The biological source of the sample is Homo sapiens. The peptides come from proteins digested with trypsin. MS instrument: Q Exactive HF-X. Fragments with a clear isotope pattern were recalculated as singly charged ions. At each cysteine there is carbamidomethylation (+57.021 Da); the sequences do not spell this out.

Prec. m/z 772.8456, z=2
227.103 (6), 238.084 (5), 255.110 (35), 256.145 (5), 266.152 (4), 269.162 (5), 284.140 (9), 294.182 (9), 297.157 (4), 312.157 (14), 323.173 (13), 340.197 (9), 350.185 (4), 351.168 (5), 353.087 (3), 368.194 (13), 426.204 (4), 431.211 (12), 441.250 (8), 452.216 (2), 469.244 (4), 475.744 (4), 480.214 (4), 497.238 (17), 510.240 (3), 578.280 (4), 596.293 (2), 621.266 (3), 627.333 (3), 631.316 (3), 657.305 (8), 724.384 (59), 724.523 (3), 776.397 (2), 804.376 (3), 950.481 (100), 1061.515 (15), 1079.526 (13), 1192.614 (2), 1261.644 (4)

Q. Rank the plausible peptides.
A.
1. ANS(+79.97)LEPEPWFFK: firm, 99%

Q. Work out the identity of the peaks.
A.
227.103,internal EP
255.110,b3-H3PO4
256.145,internal PW-CO
284.140,internal PW
294.182,y2
353.087,b3
368.194,b4-H3PO4
431.211,internal PWF
441.250,y3
475.744,y7^2+
497.238,b5-H3PO4
510.240,internal PEPW
578.280,internal PWFF
627.333,y4
631.316,y10-H3PO4^2+
657.305,internal PEPWF
724.384,y5
804.376,internal PEPWFF
950.481,y7
1061.515,y8-H2O
1079.526,y8
1192.614,y9